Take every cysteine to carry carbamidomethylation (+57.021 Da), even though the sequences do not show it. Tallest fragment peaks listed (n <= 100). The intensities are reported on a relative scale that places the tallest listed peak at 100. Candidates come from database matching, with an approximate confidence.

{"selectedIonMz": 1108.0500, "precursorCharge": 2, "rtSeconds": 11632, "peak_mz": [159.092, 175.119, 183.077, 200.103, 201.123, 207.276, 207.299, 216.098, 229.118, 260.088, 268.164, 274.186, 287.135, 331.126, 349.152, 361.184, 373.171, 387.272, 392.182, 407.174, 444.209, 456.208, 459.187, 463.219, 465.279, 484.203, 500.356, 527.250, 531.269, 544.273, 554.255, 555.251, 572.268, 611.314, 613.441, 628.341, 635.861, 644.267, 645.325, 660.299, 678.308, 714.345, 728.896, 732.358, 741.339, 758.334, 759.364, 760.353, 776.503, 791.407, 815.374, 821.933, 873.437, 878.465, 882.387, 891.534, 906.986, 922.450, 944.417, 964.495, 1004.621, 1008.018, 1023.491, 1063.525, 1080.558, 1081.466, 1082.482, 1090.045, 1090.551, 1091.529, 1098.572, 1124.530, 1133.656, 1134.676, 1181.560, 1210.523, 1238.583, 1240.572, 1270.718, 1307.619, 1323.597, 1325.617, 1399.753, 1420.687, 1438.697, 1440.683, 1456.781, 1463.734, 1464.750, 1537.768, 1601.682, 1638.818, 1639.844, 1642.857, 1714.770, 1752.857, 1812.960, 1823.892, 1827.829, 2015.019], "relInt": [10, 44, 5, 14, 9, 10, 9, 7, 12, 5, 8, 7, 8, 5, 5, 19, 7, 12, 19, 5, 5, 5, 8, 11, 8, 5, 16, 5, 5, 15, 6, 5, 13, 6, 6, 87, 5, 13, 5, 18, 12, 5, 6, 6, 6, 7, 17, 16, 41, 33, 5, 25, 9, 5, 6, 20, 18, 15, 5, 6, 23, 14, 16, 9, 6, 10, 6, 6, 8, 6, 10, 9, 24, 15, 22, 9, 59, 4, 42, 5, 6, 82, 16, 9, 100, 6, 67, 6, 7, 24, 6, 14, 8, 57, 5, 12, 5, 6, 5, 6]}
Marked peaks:
mz,ion
1456.781,y12
1642.857,y13
175.119,y1
1270.718,y10
776.503,y6
821.933,y13++
1133.656,y9
1004.621,y8
891.534,y7
392.182,internal IDY
906.986,y15++
1399.753,y11
500.356,y4
544.273,a6
1008.018,y17++
200.103,b2
572.268,b6
229.118,internal ID
387.272,y3
1098.572,precursor-H2O++
159.092,immonium W
1081.466,b10
201.123,internal ID-CO
1210.523,b11
1063.525,y18-NH3++
287.135,b3
459.187,b5
274.186,y2
216.098,internal QS
373.171,internal SDGI
964.495,y16++
613.441,y5
1323.597,b12
554.255,b6-H2O
2015.019,y17
1601.682,b14
728.896,y12++
183.077,b2-NH3
635.861,y10++
1714.770,b15
944.417,b9
1812.960,y15
260.088,internal SDG
331.126,internal QSD
878.465,y14++
815.374,b8
Peptide call: AQSDGIWGEHEIDYILLVR as its M+1 isotope (high, 90%)
Modifications: none
Matched intensity: 46%
Species: Homo sapiens
Measured neutral mass: 2214.085 Da (M+1 peak)
Order not fixed by the main ion series: A1-Q2

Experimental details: Origin (species): Homo sapiens. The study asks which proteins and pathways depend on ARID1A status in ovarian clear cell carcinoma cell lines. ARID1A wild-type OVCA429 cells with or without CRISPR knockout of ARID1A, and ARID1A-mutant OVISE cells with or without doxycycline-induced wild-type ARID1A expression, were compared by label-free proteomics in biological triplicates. Enzyme used for proteolysis: trypsin. Fragmentation by HCD.